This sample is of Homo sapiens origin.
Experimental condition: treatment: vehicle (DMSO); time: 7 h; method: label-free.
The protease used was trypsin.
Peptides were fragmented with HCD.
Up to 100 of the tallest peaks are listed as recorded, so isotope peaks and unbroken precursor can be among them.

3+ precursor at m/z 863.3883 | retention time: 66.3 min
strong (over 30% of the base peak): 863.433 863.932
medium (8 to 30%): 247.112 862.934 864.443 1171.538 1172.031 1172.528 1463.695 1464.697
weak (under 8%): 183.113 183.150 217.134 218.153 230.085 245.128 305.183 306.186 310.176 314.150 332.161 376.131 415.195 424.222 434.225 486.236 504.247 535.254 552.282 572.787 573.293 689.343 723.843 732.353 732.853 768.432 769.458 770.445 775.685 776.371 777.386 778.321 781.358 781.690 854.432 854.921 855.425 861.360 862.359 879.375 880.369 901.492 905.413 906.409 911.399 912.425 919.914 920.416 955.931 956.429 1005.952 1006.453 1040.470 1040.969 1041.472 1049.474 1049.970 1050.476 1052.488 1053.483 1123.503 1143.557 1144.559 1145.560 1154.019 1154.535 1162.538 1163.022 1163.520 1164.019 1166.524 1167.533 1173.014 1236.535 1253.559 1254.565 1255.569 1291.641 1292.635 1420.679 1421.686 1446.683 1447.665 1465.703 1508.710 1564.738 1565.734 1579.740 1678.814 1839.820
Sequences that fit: {"VM(+15.99)PFSTAC(+57.02)NTPLSNFESHQNYK": "99%"}
Molecular formula: C112H166N30O37S2 | Share of listed intensity explained: 48% | Bonds covered: 16 of 21 | Species: Homo sapiens
Fragment assignments: b2-CH4SO = 183.113 | int. PF-CO = 217.134 | int. PF = 245.128 | b2 = 247.112 | y2 = 310.176 | int. PFS-H2O = 314.150 | int. PFS = 332.161 | int. C(+57.02)NT = 376.131 | y3 = 424.222 | int. PFSTA = 504.247 | y4-NH3 = 535.254 | y4 = 552.282 | y5 = 689.343 | y12-NH3 2+ = 723.843 | y12 2+ = 732.353 | y12 2+ M+1 = 732.853 | y6 = 776.371 | y20 3+ = 781.358 | y20 3+ M+1 = 781.690 | y7 = 905.413 | y7 M+1 = 906.409 | y15-NH3 2+ = 911.399 | y15 2+ = 919.914 | y15 2+ M+1 = 920.416 | y17 2+ = 1005.952 | y17 2+ M+1 = 1006.453 | y18-H2O 2+ = 1040.470 | y18-H2O 2+ M+1 = 1040.969 | y18-H2O 2+ M+2 = 1041.472 | y18 2+ = 1049.474 | y18 2+ M+1 = 1049.970 | y18 2+ M+2 = 1050.476 | y8 = 1052.488 | y8 M+1 = 1053.483 | y20-H2O 2+ = 1162.538 | y20-NH3 2+ = 1163.022 | y20-NH3 2+ M+1 = 1163.520 | y20-NH3 2+ M+2 = 1164.019 | y9 = 1166.524 | y9 M+1 = 1167.533 | y20 2+ = 1171.538 | y20 2+ M+1 = 1172.031 | y20 2+ M+2 = 1172.528 | y10-NH3 = 1236.535 | y10 = 1253.559 | y10 M+1 = 1254.565 | y10 M+2 = 1255.569 | y12-NH3 = 1446.683 | y12 = 1463.695 | y12 M+1 = 1464.697 | y12 M+2 = 1465.703 | y13 = 1564.738 | y13 M+1 = 1565.734 | y14 = 1678.814